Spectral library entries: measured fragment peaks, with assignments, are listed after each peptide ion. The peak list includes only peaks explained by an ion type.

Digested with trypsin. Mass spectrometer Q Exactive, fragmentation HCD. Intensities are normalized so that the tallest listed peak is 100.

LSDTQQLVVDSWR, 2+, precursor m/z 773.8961
159.091	32	Imm-W
173.128	38	a2
175.119	50	y1
201.123	35	b2
312.228	14	int LVV
316.150	14	b3
417.197	16	b4
448.230	42	y3
545.256	14	b5
563.255	57	y4
656.293	14	b6-17
662.327	85	y5
673.315	37	b6
761.393	100	y6
874.479	76	y7
1002.536	72	y8
1113.577	14	y9-17
1130.593	28	y9
Chance of being right: 99%